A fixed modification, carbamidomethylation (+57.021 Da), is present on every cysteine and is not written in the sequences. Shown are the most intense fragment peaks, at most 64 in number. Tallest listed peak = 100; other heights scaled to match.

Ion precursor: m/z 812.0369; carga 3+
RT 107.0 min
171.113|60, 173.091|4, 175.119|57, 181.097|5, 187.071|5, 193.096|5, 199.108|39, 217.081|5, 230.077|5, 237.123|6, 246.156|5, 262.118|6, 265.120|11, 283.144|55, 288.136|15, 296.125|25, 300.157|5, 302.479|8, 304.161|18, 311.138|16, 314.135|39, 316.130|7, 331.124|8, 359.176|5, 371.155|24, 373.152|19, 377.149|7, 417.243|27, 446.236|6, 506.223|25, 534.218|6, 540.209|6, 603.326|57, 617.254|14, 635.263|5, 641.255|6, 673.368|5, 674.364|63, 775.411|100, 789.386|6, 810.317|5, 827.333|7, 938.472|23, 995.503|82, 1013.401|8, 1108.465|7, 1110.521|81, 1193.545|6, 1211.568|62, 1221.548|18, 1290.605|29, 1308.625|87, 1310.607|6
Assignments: y6 775.411 | y11 1308.625 | y8 995.503 | y9 1110.521 | y5 674.364 | y10 1211.568 | internal GL 171.113 | y1 175.119 | y4 603.326 | a2 283.144 | internal PTD 314.135 | internal PT 199.108 | y11-18 1290.605 | y3 417.243 | internal PTD-18 296.125 | internal PTDG 371.155 | y7 938.472 | internal WEG 373.152 | y2 304.161 | b2 311.138 | internal TW 288.136 | internal YT 265.120 | b8 1013.401 | internal NDT 331.124 | b9-18 1108.465 | b6 827.333 | internal WE 316.130 | internal PTDGY 534.218 | y10-18 1193.545 | b4 540.209 | internal FN 262.118 | internal YT-28 237.123 | b5 641.255 | internal DT 217.081 | internal EG 187.071 | b6-17 810.317 | internal ND 230.077 | internal PT-18 181.097 | internal PTDGYT 635.263 | internal EGL 300.157 | internal TA 173.091
Leading candidate: YFNDTWEGLPTDGYTAWIER
Confidence: probable, 85%
Competing matches: YFNDTWEGLPTDGYTAWLER, unlikely, 10%
Mods: none
Monoisotopic mass: 2433.0913 Da
Precursor mass error: -1.0 ppm
Explained intensity: 91%
Bond coverage: 16 of 19

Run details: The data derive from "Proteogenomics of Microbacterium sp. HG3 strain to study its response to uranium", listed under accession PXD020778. The biological material was derived from Microbacterium sp. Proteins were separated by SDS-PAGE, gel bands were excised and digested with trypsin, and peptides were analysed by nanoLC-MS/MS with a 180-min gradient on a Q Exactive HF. Experimental condition: strain: HG3. The digestion used trypsin. Mass spectrometer used: Q Exactive HF.